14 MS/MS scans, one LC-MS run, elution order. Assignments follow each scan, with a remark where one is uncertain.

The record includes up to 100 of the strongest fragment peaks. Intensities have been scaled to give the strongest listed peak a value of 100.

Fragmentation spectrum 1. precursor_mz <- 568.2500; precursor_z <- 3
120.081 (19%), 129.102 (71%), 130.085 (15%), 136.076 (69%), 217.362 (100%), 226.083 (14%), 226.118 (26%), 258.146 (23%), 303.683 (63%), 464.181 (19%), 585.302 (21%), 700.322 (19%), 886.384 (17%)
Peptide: YGENPQQDADFYQK (90%)
Formula: C75H103N19O27
Assignments:
- y(4), 585.302
- y(5), 700.322
- y(7), 886.384
- b(4), 464.181
- y(1)-18, 129.102
- y(1)-17, 130.085
- y(2)-17, 258.146
- PQ internal, 226.118
- imm F, 120.081
- imm Y, 136.076

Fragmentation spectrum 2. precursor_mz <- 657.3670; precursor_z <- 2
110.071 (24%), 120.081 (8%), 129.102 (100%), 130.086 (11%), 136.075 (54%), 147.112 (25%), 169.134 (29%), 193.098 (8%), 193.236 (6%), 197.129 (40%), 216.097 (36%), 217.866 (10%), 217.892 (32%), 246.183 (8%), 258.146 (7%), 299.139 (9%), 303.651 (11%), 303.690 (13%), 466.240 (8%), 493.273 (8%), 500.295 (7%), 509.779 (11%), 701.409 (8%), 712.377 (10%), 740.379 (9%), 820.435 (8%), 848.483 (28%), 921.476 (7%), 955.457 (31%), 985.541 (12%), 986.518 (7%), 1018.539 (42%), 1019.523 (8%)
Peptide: SQIHFVENIVK (99%)
Formula: C60H96N16O17
Assignments:
- y(1), 147.112
- y(2), 246.183
- y(6), 701.409
- y(7), 848.483
- y(8), 985.541
- y(8)(2+), 493.273
- b(2), 216.097
- b(4), 466.240
- b(6), 712.377
- b(8), 955.457
- y(1)-18, 129.102
- y(1)-17, 130.086
- imm H, 110.071
- imm F, 120.081

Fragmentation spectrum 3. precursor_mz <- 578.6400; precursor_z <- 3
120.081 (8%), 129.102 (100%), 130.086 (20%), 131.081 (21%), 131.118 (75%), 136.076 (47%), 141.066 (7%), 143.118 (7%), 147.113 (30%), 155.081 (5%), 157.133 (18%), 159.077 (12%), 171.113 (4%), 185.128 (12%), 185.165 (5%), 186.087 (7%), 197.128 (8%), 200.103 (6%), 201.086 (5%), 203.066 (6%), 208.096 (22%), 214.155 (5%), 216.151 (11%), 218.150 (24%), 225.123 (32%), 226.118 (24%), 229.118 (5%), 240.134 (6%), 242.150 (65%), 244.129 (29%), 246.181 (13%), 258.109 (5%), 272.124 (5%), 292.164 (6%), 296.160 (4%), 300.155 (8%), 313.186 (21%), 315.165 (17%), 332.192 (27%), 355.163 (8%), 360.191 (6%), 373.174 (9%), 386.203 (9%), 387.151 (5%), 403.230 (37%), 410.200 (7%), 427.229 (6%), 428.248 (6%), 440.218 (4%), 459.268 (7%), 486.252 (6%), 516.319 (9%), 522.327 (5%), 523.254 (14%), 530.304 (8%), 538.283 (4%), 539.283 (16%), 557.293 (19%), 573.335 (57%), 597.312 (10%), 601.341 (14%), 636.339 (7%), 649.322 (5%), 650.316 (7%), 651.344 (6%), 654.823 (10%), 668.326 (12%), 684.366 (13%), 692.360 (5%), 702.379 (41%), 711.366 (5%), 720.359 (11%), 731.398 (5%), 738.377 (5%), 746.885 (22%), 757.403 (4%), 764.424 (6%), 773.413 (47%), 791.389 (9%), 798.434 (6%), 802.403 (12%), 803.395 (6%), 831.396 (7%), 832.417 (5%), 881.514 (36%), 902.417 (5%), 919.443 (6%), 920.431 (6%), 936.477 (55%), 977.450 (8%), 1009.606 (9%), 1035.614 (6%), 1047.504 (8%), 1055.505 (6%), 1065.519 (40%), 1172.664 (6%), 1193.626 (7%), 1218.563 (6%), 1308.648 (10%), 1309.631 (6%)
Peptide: LQALDKEYAEGLANAK (99%)
Formula: C76H124N20O26
Assignments:
- y(1), 147.113
- y(2), 218.150
- y(3), 332.192
- y(4), 403.230
- y(5), 516.319
- y(6), 573.335
- y(7), 702.379
- y(8), 773.413
- y(9), 936.477
- y(10), 1065.519
- y(11)(2+), 597.312
- y(12), 1308.648
- y(12)(2+), 654.823
- y(13)(2+), 711.366
- y(14)(2+), 746.885
- b(2), 242.150
- b(3), 313.186
- b(7), 798.434
- y(1)-18, 129.102
- y(1)-17, 130.086
- y(3)-17, 315.165
- y(4)-17, 386.203
- y(7)-18, 684.366
- y(9)-17, 919.443
- y(10)-18, 1047.504
- y(14)-17(2+), 738.377
- y(15)-17(2+), 802.403
- b(2)-17, 225.123
- b(3)-17, 296.160
- a(2), 214.155
- GL-28 internal, 143.118
- AL-28 internal, 157.133
- GL internal, 171.113
- AL internal, 185.128
- AN internal, 186.087
- QA internal, 200.103
- AE internal, 201.086
- LD internal, 229.118
- DK internal, 244.129
- AEG internal, 258.109
- ALD internal, 300.155
- DKE-18 internal, 355.163
- DKE internal, 373.174
- ALDK internal, 428.248
- LDKE internal, 486.252
- imm Y, 136.076
Further peaks fit a co-eluting peptide: ASDSTTYKPVYYIVK, 3+, precursor 578.97. Ions: b(2) 159.077, y(2) 246.181, y(4) 522.327, y(7) 881.514, y(8) 1009.606, y(9) 1172.664

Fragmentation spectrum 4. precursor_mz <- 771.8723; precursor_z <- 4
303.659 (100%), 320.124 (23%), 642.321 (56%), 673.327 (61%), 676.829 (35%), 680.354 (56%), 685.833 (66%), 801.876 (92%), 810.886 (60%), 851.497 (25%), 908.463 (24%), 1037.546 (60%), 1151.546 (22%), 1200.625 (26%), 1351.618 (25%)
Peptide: RHAGGGHPLASGANSYSLAENEDIYQELK (90%)
Formula: C132H202N40O46
Assignments:
- y(5), 680.354
- y(7), 908.463
- y(9), 1151.546
- y(11), 1351.618
- b(7), 673.327
- b(14)(2+), 642.321
- b(15)(2+), 685.833
- b(17)(2+), 810.886
- b(15)-18(2+), 676.829
- b(17)-18(2+), 801.876

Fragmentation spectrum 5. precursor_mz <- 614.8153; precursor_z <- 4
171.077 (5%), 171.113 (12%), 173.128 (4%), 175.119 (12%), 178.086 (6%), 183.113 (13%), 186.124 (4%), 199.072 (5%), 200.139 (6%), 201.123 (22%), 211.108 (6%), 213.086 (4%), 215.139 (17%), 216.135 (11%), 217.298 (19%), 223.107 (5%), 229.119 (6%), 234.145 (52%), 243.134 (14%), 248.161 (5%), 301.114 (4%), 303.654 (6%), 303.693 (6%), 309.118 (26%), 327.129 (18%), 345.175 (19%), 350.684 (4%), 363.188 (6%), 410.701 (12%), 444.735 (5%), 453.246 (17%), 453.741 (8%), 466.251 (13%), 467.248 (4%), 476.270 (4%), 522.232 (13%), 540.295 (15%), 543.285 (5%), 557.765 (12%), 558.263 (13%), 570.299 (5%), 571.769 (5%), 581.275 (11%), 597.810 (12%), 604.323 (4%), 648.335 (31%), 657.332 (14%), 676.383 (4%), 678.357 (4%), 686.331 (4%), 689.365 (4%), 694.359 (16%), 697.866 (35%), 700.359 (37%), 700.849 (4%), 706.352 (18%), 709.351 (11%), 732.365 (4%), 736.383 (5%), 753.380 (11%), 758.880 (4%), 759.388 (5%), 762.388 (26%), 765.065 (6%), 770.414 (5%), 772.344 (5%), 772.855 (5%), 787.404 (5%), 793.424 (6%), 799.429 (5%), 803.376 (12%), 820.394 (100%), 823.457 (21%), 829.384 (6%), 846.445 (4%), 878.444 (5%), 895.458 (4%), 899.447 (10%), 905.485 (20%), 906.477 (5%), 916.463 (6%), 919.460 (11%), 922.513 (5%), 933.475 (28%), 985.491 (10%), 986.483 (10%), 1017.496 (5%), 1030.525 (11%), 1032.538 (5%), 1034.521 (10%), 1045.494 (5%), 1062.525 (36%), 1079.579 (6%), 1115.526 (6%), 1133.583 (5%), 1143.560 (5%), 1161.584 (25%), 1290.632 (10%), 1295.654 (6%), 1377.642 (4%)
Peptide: YSIRGENIEVTDAIRNYVESK (99%)
Formula: C106H170N30O37
Assignments:
- y(2), 234.145
- y(3), 363.188
- y(7), 895.458
- y(9), 1079.579
- y(9)(2+), 540.295
- y(10)(2+), 597.810
- y(11), 1295.654
- y(11)(2+), 648.335
- y(12)(2+), 697.866
- y(13)(2+), 762.388
- y(20)(3+), 765.065
- b(6), 706.352
- b(7), 820.394
- b(7)(2+), 410.701
- b(8), 933.475
- b(8)(2+), 467.248
- b(9), 1062.525
- b(10), 1161.584
- b(12), 1377.642
- b(16)(2+), 916.463
- y(2)-18, 216.135
- y(3)-18, 345.175
- y(7)-17, 878.444
- y(12)-17(2+), 689.365
- y(13)-18(2+), 753.380
- b(7)-17, 803.376
- b(9)-17, 1045.494
- b(10)-18, 1143.560
- a(2), 223.107
- a(6), 678.357
- a(8), 905.485
- a(9), 1034.521
- SI-28 internal, 173.128
- SI-18 internal, 183.113
- SI internal, 201.123
- EV-18 internal, 211.108
- IE-28 internal, 215.139
- EV internal, 229.119
- IE internal, 243.134
- GEN internal, 301.114

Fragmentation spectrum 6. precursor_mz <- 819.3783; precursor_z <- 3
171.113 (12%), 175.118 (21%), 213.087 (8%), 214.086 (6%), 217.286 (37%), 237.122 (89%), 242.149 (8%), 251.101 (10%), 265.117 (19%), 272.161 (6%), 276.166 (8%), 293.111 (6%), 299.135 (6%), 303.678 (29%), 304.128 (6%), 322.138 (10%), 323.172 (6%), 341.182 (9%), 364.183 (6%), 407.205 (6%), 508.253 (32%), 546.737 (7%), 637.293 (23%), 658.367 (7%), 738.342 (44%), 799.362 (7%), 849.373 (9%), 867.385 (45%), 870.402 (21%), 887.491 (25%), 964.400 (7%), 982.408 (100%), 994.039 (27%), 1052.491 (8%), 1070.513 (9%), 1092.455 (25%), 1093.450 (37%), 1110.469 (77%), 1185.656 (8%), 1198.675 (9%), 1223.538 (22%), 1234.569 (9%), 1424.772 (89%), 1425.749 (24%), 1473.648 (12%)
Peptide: TYYEKNAISYLQDETETMTR (99%)
Formula: C106H162N26O39S
Assignments:
- y(1), 175.118
- y(2), 276.166
- y(3), 407.205
- y(4), 508.253
- y(5), 637.293
- y(6), 738.342
- y(7), 867.385
- y(8), 982.408
- y(9), 1110.469
- y(12), 1473.648
- b(2), 265.117
- b(6), 799.362
- b(7), 870.402
- b(9), 1070.513
- y(7)-18, 849.373
- y(8)-18, 964.400
- y(9)-18, 1092.455
- y(9)-17, 1093.450
- y(9)-18(2+), 546.737
- a(2), 237.122
- LQ internal, 242.149
- SY internal, 251.101
- AIS internal, 272.161
- YE internal, 293.111
- ISY internal, 364.183

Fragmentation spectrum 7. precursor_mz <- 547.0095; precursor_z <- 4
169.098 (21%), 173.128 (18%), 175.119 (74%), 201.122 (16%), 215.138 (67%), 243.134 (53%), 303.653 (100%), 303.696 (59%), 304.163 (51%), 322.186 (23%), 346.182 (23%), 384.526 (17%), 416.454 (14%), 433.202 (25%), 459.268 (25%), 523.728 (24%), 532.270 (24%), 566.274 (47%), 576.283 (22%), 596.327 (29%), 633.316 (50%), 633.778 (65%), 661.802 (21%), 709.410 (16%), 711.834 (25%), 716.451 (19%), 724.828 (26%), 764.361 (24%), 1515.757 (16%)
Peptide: EIAVC[Carbamidomethyl]QFFYAADHLSEER (90%)
Formula: C97H141N25O31S
Assignments:
- y(1), 175.119
- y(2), 304.163
- y(3), 433.202
- y(5), 633.316
- b(2), 243.134
- a(2), 215.138

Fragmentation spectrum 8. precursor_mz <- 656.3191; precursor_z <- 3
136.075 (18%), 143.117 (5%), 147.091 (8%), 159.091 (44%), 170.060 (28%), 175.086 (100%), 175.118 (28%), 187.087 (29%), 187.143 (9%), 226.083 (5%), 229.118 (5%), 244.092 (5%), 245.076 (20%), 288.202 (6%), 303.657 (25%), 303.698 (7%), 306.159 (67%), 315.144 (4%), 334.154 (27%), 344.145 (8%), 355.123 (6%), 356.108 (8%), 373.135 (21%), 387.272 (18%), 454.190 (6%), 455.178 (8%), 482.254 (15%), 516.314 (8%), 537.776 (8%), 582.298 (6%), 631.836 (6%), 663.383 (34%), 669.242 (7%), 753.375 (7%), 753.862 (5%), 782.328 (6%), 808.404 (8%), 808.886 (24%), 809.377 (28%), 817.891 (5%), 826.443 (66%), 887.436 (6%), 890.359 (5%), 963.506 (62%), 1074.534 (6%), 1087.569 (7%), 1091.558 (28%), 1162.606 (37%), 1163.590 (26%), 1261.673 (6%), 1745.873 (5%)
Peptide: FWQDEVAQHYFEVLR (98%)
Formula: C93H127N23O25
Assignments:
- y(1), 175.118
- y(2), 288.202
- y(3), 387.272
- y(4), 516.314
- y(5), 663.383
- y(6), 826.443
- y(7), 963.506
- y(7)(2+), 482.254
- y(8), 1091.558
- y(9), 1162.606
- y(10), 1261.673
- y(12)(2+), 753.375
- b(2), 334.154
- y(8)-17, 1074.534
- y(8)-17(2+), 537.776
- y(13)-18(2+), 808.404
- y(13)-17(2+), 808.886
- b(12)-17(2+), 782.328
- a(2), 306.159
- EV internal, 229.118
- QD internal, 244.092
- DE internal, 245.076
- WQ internal, 315.144
- DEV internal, 344.145
- QDE-18 internal, 355.123
- QDE internal, 373.135
- imm Y, 136.075
- imm W, 159.091

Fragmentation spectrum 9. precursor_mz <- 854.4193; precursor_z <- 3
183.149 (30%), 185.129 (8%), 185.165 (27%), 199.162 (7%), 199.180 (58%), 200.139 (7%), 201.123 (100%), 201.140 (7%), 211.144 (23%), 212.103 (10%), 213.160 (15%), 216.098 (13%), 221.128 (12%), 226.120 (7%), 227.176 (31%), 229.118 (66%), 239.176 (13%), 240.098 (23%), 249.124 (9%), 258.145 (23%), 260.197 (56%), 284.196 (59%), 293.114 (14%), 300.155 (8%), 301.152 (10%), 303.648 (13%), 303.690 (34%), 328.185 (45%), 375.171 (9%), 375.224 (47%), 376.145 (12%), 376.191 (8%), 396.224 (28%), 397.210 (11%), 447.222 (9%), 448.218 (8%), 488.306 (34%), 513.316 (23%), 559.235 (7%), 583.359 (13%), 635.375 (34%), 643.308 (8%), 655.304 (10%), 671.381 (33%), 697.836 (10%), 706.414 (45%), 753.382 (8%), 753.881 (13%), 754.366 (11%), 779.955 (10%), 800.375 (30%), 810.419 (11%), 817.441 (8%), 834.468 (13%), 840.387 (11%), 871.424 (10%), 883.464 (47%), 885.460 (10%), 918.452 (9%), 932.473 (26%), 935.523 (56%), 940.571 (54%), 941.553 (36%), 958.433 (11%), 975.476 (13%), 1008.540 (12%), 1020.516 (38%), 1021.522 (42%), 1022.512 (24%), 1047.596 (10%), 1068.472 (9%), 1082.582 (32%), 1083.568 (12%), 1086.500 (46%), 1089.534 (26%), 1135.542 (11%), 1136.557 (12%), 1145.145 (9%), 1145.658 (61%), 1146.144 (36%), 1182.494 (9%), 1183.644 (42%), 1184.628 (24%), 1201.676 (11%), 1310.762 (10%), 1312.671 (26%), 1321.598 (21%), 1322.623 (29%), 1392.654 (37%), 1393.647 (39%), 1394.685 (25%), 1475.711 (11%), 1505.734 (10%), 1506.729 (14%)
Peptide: DIVKDNDASQYETFTQAFIDLK (99%)
Formula: C114H173N27O40
Assignments:
- y(2), 260.197
- y(3), 375.224
- y(4), 488.306
- y(5), 635.375
- y(6), 706.414
- y(7), 834.468
- y(8), 935.523
- y(9), 1082.582
- y(10), 1183.644
- y(11), 1312.671
- b(2), 229.118
- b(3), 328.185
- b(7), 800.375
- b(8), 871.424
- b(9), 958.433
- b(10), 1086.500
- y(7)-17, 817.441
- a(2), 201.123
- TQA internal, 301.152
- AFID internal, 447.222
- FTQA internal, 448.218

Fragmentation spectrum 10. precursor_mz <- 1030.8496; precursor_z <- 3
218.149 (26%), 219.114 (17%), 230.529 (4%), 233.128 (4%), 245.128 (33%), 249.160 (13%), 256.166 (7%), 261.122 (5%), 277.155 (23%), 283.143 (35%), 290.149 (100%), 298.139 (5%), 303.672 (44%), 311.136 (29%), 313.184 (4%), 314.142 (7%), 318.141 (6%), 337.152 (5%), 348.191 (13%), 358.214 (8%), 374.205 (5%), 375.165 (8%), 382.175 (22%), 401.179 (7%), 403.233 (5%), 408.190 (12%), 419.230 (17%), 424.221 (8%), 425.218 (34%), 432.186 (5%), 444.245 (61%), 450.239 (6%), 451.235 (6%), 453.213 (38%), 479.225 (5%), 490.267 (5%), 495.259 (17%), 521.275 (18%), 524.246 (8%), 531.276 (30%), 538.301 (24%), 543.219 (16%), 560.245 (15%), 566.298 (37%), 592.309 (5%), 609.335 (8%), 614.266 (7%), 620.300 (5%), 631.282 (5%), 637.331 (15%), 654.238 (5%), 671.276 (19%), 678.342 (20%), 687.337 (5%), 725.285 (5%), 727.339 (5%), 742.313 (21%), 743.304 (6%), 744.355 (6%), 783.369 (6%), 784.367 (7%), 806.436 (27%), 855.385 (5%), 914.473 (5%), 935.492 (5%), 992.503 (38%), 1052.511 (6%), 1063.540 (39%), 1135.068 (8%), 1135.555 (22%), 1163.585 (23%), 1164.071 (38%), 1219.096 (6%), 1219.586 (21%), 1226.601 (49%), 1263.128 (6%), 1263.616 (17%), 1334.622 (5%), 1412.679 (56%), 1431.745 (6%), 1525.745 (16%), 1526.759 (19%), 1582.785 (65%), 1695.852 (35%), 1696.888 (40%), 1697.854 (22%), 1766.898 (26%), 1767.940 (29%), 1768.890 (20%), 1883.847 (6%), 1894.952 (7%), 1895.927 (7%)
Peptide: AAFYLAQGPYNQALGLWYAGEKFSPEAK (99%)
Formula: C147H208N34O40
Assignments:
- y(2), 218.149
- y(4), 444.245
- y(5), 531.276
- y(6), 678.342
- y(7), 806.436
- y(8), 935.492
- y(9), 992.503
- y(10), 1063.540
- y(11), 1226.601
- y(12), 1412.679
- y(13), 1525.745
- y(14), 1582.785
- y(15), 1695.852
- y(16), 1766.898
- y(17), 1894.952
- y(20)(2+), 1135.068
- y(21)(2+), 1163.585
- y(23)(2+), 1263.128
- b(3), 290.149
- b(4), 453.213
- b(5), 566.298
- b(6), 637.331
- y(22)-17(2+), 1219.096
- a(4), 425.218
- a(5), 538.301
- a(6), 609.335
- AF internal, 219.114
- PY-28 internal, 233.128
- YL-28 internal, 249.160
- PY internal, 261.122
- YL internal, 277.155
- FY-28 internal, 283.143
- PEA internal, 298.139
- FY internal, 311.136
- LAQ internal, 313.184
- GPY internal, 318.141
- YLA internal, 348.191
- PYN internal, 375.165
- AFY internal, 382.175
- FYL internal, 424.221
- GPYN internal, 432.186
- AFYL internal, 495.259
- y(13) M+1, 1526.759

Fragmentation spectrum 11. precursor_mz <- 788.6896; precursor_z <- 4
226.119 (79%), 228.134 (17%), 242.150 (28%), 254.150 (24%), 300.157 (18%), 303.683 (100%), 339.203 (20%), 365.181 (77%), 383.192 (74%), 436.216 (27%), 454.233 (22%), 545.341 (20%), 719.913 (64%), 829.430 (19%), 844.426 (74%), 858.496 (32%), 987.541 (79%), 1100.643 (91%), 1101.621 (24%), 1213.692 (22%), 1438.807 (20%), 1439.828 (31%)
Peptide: EGITALQMDIKIEGITPQILEEALAQAKK (90%)
Formula: C139H239N35O45S
Assignments:
- y(5), 545.341
- y(8), 858.496
- y(9), 987.541
- y(10), 1100.643
- y(11), 1213.692
- y(13), 1438.807
- y(13)(2+), 719.913
- b(3), 300.157
- b(8), 844.426
- b(4)-18, 383.192
- b(5)-18, 454.233
- PQ internal, 226.119
- LQ internal, 242.150
- PQI internal, 339.203

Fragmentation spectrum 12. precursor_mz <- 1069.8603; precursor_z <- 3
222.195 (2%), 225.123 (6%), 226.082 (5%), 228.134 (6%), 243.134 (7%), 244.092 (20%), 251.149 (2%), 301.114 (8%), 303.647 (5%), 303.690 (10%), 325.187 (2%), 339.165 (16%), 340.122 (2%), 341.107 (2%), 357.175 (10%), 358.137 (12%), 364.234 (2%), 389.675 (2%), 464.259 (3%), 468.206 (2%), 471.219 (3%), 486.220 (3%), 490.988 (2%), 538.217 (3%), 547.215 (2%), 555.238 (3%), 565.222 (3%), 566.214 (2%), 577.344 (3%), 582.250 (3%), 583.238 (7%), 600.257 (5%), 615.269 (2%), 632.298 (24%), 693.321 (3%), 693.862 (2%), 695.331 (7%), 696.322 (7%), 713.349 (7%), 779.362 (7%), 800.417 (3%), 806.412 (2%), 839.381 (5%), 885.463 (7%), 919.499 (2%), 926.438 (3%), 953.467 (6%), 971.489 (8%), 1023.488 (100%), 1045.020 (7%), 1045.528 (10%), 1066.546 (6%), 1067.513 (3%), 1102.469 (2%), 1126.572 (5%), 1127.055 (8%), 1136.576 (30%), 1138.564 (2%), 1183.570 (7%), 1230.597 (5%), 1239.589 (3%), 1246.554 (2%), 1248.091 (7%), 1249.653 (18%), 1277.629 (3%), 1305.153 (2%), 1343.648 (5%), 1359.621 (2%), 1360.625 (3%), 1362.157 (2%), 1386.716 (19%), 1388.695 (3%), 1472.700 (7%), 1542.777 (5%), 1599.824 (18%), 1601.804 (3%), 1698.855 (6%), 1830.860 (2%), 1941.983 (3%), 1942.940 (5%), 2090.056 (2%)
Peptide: ELNENIENYFGDAVGGVHLLPFFPSTGDR (90%)
Formula: C145H211N37O46
Assignments:
- y(6), 632.298
- y(7), 779.362
- y(8), 926.438
- y(9), 1023.488
- y(10), 1136.576
- y(11), 1249.653
- y(12), 1386.716
- y(12)(2+), 693.862
- y(14), 1542.777
- y(15), 1599.824
- y(15)(2+), 800.417
- y(17)(2+), 885.463
- y(19), 1941.983
- y(19)(2+), 971.489
- y(20)(2+), 1045.020
- y(21)(2+), 1126.572
- y(22)(2+), 1183.570
- y(23)(2+), 1248.091
- b(2), 243.134
- b(3), 357.175
- b(4), 486.220
- b(5), 600.257
- b(6), 713.349
- y(6)-17, 615.269
- y(23)-17(2+), 1239.589
- b(2)-18, 225.123
- b(3)-18, 339.165
- b(4)-18, 468.206
- b(5)-18, 582.250
- b(5)-17, 583.238
- b(6)-18, 695.331
- b(6)-17, 696.322
- b(9)-17, 1102.469
- NE-18 internal, 226.082
- LN internal, 228.134
- NE internal, 244.092
- HL internal, 251.149
- NEN-18 internal, 340.122
- NEN internal, 358.137
- HLL internal, 364.234
- LNEN internal, 471.219
- y(20)(2+) M+1, 1045.528

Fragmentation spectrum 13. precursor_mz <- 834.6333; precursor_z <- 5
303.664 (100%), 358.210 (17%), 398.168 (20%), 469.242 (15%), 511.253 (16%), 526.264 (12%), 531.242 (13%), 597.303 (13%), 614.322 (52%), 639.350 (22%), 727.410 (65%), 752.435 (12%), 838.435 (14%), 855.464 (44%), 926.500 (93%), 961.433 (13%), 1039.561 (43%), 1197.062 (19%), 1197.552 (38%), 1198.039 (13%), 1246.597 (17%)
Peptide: SKEADFWAGQSWREELIDMLVKPADNILAQLQQNPK (60%); none of these (40%)
Assignments:
- y(3), 358.210
- y(5), 614.322
- y(6), 727.410
- y(7), 855.464
- y(8), 926.500
- b(5), 531.242
- b(20)(2+), 1197.062
- b(21)(2+), 1246.597
- y(4)-17, 469.242
- y(5)-17, 597.303
- y(7)-17, 838.435
- PADN internal, 398.168
- PADNI internal, 511.253

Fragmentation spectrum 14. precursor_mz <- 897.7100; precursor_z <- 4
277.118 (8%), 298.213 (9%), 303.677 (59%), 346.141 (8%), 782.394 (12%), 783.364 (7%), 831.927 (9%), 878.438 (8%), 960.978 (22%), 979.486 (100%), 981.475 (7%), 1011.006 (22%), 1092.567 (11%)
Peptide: VKAQNAHEPEFLQAVEEVFESLIPVFDNYPK (60%); none of these (40%)
Assignments:
- y(6), 783.364
- y(8), 979.486
- y(9), 1092.567
- b(8), 878.438
- b(14)(2+), 782.394
- b(15)(2+), 831.927
- b(17)(2+), 960.978
- EF internal, 277.118

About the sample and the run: The biological source of the sample is Streptococcus mutans serotype C. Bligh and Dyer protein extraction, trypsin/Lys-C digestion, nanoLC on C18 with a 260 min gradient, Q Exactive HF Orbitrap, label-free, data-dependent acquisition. Conditions of this sample: material: cytoplasmic membrane; medium: Terleckyj defined medium; genotype: wild type. Digestion protease: trypsin. Spectrometer: Q Exactive HF.